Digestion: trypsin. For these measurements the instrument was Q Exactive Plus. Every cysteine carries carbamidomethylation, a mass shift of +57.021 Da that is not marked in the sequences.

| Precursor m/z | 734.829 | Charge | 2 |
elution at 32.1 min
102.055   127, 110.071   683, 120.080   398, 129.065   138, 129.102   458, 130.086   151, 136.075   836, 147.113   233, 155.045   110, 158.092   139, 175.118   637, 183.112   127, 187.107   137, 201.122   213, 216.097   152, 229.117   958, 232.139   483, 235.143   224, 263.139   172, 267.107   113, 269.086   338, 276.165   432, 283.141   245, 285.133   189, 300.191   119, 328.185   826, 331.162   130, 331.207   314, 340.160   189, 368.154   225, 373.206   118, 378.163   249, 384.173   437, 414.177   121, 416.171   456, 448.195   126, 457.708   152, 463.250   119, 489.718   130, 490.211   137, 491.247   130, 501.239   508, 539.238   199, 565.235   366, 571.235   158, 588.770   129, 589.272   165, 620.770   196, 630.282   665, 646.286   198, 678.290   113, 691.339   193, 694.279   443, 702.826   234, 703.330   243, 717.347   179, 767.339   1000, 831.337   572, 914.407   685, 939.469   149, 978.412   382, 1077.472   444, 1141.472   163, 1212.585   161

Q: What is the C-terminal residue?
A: Arginine (R).

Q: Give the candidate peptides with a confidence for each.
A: IDVYFHEGM(ox)EGR
Match confidence: 99%

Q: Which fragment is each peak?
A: 102.055 (E immonium), 110.071 (H immonium), 120.080 (F immonium), 136.075 (Y immonium), 158.092 (y1-NH3), 175.118 (y1), 201.122 (a2), 229.117 (b2), 232.139 (y2), 235.143 (int VY-CO), 263.139 (int VY), 267.107 (int HE), 285.133 (int FH), 300.191 (a3), 328.185 (b3), 378.163 (int DVY), 384.173 (y7-CH4SO++), 414.177 (int FHE), 416.171 (y7++), 448.195 (int YFH), 463.250 (a4), 490.211 (y4-H2O), 491.247 (b4), 501.239 (y5-CH4SO), 539.238 (y9-CH4SO++), 565.235 (y5), 571.235 (y9++), 588.770 (y10-CH4SO++), 589.272 (y10-CH4SO++ isotope), 620.770 (y10++), 630.282 (y6-CH4SO), 646.286 (y11-CH4SO++), 678.290 (y11++), 694.279 (y6), 702.826 (parent-CH4SO++), 703.330 (parent-CH4SO++ isotope), 767.339 (y7-CH4SO), 831.337 (y7), 914.407 (y8-CH4SO), 978.412 (y8), 1077.472 (y9-CH4SO), 1141.472 (y9)

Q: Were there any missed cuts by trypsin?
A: Missed cleavages: none.

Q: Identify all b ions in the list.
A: b2, b3 and b4.

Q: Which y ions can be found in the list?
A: y1, y2, y5, y6, y7, y8, y9, y10 and y11.

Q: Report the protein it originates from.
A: Tubulin beta chain (PTTT1_LOCUS7008, A0A8J9X3H8), residues 25 to 36 (shared; other genes: 1).